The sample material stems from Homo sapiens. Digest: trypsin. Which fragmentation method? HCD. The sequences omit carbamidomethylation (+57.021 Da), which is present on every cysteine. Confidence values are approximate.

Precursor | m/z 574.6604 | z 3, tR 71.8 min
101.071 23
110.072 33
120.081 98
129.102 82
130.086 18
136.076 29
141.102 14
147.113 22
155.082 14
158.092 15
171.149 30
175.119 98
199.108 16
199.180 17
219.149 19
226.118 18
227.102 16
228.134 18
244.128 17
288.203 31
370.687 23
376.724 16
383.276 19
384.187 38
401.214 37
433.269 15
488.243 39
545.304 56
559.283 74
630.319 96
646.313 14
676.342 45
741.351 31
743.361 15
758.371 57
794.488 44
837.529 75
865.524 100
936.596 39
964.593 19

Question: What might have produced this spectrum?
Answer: LLRLPGSGAVQAASPER (99%)

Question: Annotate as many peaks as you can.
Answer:
mz,ion
101.071,imm Q
155.082,int(PG)
158.092,y1-NH3
175.119,y1
199.108,int(PE-CO)
199.180,a2
227.102,int(PE)
228.134,int(VQ)
288.203,b5-H2O++
370.687,y7-H2O++
383.276,b3
384.187,y3-NH3
401.214,y3
433.269,b9++
488.243,y4
559.283,y5
630.319,y6
741.351,y7-NH3
758.371,y7
794.488,b8
837.529,a9
865.524,b9
936.596,a10
964.593,b10

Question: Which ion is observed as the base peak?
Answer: m/z: 865.524 | Ion: b9 | Description: the first 9 residues (LLRLPGSGA), charge 1+

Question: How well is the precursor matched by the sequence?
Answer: Error +0.6 ppm vs. calculated m/z 574.6601.